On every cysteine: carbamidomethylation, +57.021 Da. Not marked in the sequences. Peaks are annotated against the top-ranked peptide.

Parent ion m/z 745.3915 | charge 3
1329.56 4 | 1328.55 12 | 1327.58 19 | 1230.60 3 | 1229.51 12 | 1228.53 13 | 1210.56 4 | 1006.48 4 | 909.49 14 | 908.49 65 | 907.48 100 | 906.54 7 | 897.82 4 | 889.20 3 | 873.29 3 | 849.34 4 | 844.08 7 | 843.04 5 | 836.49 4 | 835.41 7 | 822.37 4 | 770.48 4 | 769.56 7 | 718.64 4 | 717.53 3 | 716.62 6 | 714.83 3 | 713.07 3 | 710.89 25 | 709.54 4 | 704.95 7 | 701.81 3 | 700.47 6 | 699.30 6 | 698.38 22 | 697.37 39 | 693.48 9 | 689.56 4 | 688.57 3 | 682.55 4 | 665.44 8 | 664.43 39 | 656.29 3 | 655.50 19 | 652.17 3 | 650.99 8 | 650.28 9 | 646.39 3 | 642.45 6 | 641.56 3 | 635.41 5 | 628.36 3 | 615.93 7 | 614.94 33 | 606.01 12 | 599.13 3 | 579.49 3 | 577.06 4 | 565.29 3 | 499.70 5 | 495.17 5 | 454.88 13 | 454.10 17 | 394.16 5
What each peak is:
907.48: y8
908.49: y8 iso1
697.37: y6
664.43: b12^2
614.94: b11^2
698.38: y6 iso1
1327.58: b12
655.50: b12-H2O^2
454.10: y8^2
1228.53: b11
606.01: b11-H2O^2
1328.55: b12 iso1
1229.51: b11 iso1
769.56: b14^2
835.41: b8
700.47: y12^2
499.70: b9^2
635.41: b6
836.49: b8 iso1
1006.48: y9
1210.56: b11-H2O
Peptide matches:
  GLHVVEVTYDDVPIPNSPFK(+8.01) | 90%
Chemical formula: C97[13C]6H156N22[15N]2O31; Monoisotopic mass: 2233.1510 Da; Precursor error: +0.7 ppm; Intensity explained: 65%; Protein match: Filamin-B (FLNB, O75369); Location: 1300-1319; Organism: Homo sapiens

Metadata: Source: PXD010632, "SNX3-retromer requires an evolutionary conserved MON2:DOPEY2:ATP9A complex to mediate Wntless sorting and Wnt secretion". Sample species: Homo sapiens. Experimental condition: strain: RPE-1; material: cell lysate; extract: GFP nanotrap immunoprecipitation; silac channels: GFP (light), GFP-SNX3 (medium), GFP-SNX12 (heavy). Cleaved with trypsin. Fragmentation by CID; spectra measured on LTQ Orbitrap Velos. Expect fragment mass errors of up to 0.5 m/z.